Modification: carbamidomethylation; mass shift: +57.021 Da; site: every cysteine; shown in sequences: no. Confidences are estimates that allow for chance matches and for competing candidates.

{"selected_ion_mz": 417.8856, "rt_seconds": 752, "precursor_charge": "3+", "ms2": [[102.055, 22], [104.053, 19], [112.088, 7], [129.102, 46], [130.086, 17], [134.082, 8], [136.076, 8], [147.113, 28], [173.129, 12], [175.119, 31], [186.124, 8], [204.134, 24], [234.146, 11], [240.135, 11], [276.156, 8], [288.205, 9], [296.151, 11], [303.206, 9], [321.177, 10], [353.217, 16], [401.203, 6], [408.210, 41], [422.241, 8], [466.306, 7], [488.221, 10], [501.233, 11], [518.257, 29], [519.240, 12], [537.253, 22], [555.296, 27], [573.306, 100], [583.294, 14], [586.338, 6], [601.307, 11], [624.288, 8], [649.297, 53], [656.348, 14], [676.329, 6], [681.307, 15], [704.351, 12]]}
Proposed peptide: EKLLSGSESSSK [0.99]
Theoretical neutral mass: 1250.6354 Da | Error: -0.4 ppm | Precursor neutral mass: 1250.635 Da
Ion assignments: {"102.055": "a1", "129.102": "y1-18", "130.086": "y1-17", "147.113": "y1", "234.146": "y2", "240.135": "b2-18", "321.177": "y3", "353.217": "b3-18", "408.210": "y4", "466.306": "b4-18", "519.240": "y5-18", "537.253": "y5", "624.288": "y6", "681.307": "y7"}

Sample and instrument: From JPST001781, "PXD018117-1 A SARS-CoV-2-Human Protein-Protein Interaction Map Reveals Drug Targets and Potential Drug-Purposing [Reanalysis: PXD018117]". Proteins were cut into peptides with trypsin. Instrument = Q Exactive Plus.